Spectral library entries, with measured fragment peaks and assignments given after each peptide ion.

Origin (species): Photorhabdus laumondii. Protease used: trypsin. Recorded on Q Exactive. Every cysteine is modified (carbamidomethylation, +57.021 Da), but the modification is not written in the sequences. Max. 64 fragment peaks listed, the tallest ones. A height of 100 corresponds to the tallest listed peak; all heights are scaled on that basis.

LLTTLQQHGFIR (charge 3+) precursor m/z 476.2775
> 101.07;9 imm Q
> 110.07;7 imm H
> 120.08;4 imm F
> 129.10;10
> 130.09;12
> 131.12;4
> 136.08;7
> 147.11;8
> 157.10;5
> 175.11;10 int TT-CO
> 175.12;18 y1
> 183.11;4
> 185.09;11 int TT-H2O
> 187.14;17 int LT-CO
> 197.13;4 int LT-H2O
> 199.18;100 a2
> 201.12;6
> 203.10;16 int TT
> 215.14;9 int LT
> 227.18;28 b2
> 229.12;4
> 242.15;10 int LQ
> 249.16;4
> 257.13;4 int QQ
> 262.14;3
> 280.17;3
> 288.20;5 y2
> 298.18;18 int LTT-H2O
> 315.18;5 y5(2+)
> 316.19;4 int LTT
> 333.21;3
> 370.21;6 int LQQ
> 370.70;6 y6-NH3(2+)
> 426.22;3
> 434.23;14
> 434.73;21 y7-NH3(2+)
> 435.22;7 y7-NH3(2+) M+1
> 435.27;4 y3
> 443.24;9 y7(2+)
> 482.26;5
> 492.29;36 y4
> 499.78;29 y8(2+)
> 541.30;6 y9-H2O(2+)
> 541.79;6 y9-NH3(2+)
> 545.36;5
> 550.30;27 y9(2+)
> 569.81;6
> 582.82;5
> 591.82;7 y10-H2O(2+)
> 592.32;10 y10-NH3(2+)
> 600.83;55 y10(2+)
> 605.82;17
> 629.35;42 y5
> 648.37;8 y11-H2O(2+)
> 657.37;11 y11(2+)
> 722.43;8
> 740.39;6 y6-NH3
> 757.41;39 y6
> 836.45;3
> 837.46;13
> 868.44;7 y7-NH3
> 885.47;33 y7
> 998.55;16 y8
> 1099.60;5 y9
Chance of being right: 0.99